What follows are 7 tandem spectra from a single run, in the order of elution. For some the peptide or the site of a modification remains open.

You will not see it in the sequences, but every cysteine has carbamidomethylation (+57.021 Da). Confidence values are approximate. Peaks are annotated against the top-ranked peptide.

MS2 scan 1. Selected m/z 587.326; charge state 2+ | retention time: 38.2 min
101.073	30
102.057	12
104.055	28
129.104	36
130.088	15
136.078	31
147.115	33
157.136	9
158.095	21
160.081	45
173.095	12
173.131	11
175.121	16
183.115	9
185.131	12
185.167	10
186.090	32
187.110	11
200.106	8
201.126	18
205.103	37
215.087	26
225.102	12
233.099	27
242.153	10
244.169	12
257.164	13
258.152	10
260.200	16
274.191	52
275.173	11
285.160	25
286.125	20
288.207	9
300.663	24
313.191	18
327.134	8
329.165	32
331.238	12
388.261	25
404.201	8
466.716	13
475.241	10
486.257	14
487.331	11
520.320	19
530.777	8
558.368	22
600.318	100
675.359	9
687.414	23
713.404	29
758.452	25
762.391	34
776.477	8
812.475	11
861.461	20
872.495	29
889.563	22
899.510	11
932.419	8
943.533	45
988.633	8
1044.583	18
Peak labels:
129.10 → y1-18
762.39 → y7
147.12 → y1
101.07 → immonium Q
861.46 → y8
313.19 → b3
130.09 → y1-17
486.26 → y9-18(2+)
244.17 → y2
185.13 → b2
475.24 → y4
157.14 → a2
675.36 → y6
404.20 → y3
ID: LAQVSSLACPK
Confidence in the match: 99%
Modifications: only the fixed ones

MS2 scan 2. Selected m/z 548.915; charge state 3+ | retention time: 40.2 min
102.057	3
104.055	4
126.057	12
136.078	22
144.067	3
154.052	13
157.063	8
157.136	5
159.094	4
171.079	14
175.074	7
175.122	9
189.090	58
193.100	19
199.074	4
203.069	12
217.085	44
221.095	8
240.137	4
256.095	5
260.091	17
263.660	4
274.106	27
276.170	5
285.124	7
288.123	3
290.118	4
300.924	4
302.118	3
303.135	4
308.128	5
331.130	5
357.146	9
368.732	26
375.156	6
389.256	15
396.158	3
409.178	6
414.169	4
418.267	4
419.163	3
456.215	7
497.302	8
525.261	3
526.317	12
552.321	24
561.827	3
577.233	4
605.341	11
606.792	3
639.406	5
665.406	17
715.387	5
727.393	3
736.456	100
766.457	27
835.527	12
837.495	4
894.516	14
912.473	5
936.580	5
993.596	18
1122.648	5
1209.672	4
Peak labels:
136.08 → immonium Y
104.06 → immonium M
159.09 → immonium W
606.79 → y10(2+)
525.26 → y9(2+)
ID: MDWYYQGDRGPEK
Confidence in the match: 60%

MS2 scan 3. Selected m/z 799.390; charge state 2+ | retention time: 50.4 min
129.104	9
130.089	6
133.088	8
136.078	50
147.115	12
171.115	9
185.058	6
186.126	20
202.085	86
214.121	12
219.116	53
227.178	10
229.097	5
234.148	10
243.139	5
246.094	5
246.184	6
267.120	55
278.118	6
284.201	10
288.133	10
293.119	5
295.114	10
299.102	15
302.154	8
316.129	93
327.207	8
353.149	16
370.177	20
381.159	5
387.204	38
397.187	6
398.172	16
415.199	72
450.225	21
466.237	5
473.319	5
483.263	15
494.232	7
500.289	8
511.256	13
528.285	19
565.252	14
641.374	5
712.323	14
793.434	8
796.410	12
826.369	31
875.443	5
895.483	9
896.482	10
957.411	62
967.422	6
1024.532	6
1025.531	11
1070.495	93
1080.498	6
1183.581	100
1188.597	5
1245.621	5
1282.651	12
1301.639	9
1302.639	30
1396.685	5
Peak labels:
1183.58 → y10
316.13 → b3
1070.50 → y9
202.09 → b2
415.20 → b4
957.41 → y8
387.20 → a4
826.37 → y7
450.23 → y4
186.13 → internal NV-28
528.29 → b5
398.17 → b4-17
299.10 → b3-17
712.32 → y6
565.25 → y5
511.26 → b5-17
214.12 → internal NV
147.12 → y1
1282.65 → y11
288.13 → a3
234.15 → y2
227.18 → internal II
129.10 → y1-18
327.21 → internal NVI
500.29 → a5
185.06 → b2-17
397.19 → b4-18
130.09 → y1-17
246.09 → internal MN
229.10 → internal NN
641.37 → b6
1396.69 → y12
ID: SNNVIIMNFDSESK
Confidence in the match: 99%
Modifications: none
Further peaks fit a co-eluting peptide: YMGGYEVCYNLVK (2+), giving y2 246.18, b2 295.11, y6 796.41, y7 895.48, y8 1024.53, y11 1301.64

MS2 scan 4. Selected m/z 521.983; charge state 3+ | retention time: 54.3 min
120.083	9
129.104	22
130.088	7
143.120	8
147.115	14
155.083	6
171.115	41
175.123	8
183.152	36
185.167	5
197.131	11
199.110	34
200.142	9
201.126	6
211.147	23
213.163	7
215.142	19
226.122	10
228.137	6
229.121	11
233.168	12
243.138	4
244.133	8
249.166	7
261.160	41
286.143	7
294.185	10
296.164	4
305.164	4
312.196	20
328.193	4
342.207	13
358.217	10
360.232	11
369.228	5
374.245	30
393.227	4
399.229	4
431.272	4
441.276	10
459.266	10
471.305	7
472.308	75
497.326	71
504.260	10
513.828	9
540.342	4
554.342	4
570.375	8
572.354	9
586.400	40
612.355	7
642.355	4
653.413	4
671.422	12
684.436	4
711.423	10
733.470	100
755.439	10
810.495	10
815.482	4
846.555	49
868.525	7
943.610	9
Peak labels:
497.33 → y4
129.10 → y1-18
215.14 → a2
147.12 → y1
810.50 → y7
711.42 → y6
130.09 → y1-17
249.17 → y4(2+)
612.36 → y5
243.14 → b2
296.16 → b3-18
ID: ELAVDLLVVDPPRK
Confidence in the match: 90%
Modifications: none
Further peaks fit a co-eluting peptide: TPIFLVINK (2+), giving b2 199.11, y2 261.16, b3 312.20, y3 374.25, b4 459.27, b5 572.35, y5 586.40, b6 671.42, y6 733.47, y7 846.56, y8 943.61

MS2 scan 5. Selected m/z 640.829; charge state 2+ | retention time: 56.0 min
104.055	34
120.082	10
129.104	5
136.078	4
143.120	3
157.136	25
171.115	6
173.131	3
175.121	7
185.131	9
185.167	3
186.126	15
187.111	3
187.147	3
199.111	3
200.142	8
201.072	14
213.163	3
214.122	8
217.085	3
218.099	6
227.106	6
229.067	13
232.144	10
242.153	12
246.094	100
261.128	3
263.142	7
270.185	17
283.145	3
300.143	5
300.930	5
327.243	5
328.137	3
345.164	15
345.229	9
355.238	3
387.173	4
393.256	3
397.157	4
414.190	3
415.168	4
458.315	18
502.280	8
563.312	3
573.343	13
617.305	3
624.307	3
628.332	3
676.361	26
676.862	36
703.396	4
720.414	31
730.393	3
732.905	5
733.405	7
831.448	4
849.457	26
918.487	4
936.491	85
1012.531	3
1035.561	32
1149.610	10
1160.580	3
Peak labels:
246.09 → b2
936.49 → y8
104.06 → immonium M
1035.56 → y9
720.41 → y6
849.46 → y7
458.32 → y4
345.16 → b3
186.13 → internal NV-28
229.07 → b2-17
573.34 → y5
120.08 → immonium F
232.14 → y2
1149.61 → y10
345.23 → y3
214.12 → internal NV
175.12 → y1
218.10 → a2
171.12 → internal LG
415.17 → b4-17
831.45 → y7-18
918.49 → y8-18
187.11 → internal VS
414.19 → b4-18
143.12 → internal LG-28
328.14 → b3-17
217.09 → internal SE
ID: MNVSEFDILGR
Confidence in the match: 99%
Modifications: none

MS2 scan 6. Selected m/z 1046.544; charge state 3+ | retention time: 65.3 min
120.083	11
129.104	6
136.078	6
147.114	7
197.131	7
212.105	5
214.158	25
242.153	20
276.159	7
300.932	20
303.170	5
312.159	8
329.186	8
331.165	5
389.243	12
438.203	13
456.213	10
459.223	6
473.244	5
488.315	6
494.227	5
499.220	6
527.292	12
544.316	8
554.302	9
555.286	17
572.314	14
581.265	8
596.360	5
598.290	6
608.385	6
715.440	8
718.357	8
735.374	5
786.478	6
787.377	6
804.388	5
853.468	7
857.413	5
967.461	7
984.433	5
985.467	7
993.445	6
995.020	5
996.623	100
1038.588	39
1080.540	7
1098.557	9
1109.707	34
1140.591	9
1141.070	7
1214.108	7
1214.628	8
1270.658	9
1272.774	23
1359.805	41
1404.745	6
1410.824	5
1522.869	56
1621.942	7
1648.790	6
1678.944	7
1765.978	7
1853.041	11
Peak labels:
120.08 → immonium F
1270.66 → y22(2+)
1140.59 → y20(2+)
581.27 → b6-17
1214.11 → y21(2+)
147.11 → y1
853.47 → y7
499.22 → b5
136.08 → immonium Y
1404.75 → y12
129.10 → y1-18
598.29 → b6
596.36 → y5
995.02 → y18(2+)
ID: TDNPAVLFYQGALVDETSYSIWAHQLAK
Confidence in the match: 90%
Modifications: none

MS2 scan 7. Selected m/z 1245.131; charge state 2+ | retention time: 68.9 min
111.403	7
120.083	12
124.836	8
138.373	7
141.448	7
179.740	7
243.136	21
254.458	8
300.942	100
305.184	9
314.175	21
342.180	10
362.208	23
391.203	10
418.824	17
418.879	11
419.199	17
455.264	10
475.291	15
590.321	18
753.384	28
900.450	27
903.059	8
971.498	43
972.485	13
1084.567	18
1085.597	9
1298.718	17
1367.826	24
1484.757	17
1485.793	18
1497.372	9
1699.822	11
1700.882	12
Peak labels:
971.50 → y9
753.38 → y7
900.45 → y8
362.21 → y4
314.18 → b3
243.14 → b2
1084.57 → y10
590.32 → y6
419.20 → internal EAAF
1298.72 → y12
1484.76 → y14
475.29 → y5
120.08 → immonium F
305.18 → y3
ID: IEAAFEENTGETLLAFYDLGSAK
Confidence in the match: 99%
Modifications: none

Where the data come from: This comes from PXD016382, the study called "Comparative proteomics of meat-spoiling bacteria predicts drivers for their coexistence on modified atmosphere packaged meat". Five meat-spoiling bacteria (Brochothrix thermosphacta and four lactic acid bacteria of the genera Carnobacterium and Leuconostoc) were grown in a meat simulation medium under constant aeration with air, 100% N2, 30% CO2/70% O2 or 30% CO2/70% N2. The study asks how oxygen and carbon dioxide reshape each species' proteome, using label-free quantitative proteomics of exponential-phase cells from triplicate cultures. The sample: material: bacterial cells; medium: meat simulation medium; time: exponential growth phase. Digestion was done with trypsin. Acquired on Q Exactive HF-X with HCD.